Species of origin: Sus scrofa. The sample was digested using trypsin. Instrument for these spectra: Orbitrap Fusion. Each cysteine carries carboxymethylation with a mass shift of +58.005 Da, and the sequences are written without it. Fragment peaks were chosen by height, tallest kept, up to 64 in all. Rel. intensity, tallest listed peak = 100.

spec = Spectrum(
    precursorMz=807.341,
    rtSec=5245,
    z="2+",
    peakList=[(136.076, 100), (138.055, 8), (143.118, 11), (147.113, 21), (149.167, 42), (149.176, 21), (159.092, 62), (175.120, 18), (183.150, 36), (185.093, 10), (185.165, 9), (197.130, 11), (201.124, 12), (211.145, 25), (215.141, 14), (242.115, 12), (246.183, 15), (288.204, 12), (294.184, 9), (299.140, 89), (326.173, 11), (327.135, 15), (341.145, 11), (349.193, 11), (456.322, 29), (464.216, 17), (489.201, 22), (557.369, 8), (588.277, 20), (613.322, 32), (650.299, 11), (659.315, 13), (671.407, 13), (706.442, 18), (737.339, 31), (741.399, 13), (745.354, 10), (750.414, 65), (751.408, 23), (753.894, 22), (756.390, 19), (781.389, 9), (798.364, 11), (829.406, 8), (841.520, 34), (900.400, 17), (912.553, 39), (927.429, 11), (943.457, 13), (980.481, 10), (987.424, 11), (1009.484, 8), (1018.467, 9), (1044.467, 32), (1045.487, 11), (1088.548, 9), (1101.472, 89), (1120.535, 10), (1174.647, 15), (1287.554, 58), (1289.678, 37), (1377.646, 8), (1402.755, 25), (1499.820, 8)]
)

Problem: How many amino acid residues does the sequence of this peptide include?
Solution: 13 residues.

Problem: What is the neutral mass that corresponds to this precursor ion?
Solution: The neutral mass is 1612.667 Da, from (m/z − 1.00728) × 2.

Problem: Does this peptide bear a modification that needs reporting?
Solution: No, none to report.

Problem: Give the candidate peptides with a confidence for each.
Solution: YYWGGSYSWDMAK
Posterior probability: 99%

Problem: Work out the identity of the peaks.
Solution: y1 147.113; y3 349.193; y4 464.216; y5 650.299; y6 737.339; y7 900.400; y8 987.424; y10 1101.472; y11 1287.554; b2 327.135; y2-NH3 201.124; a2 299.140; Imm-Y 136.076; Imm-W 159.092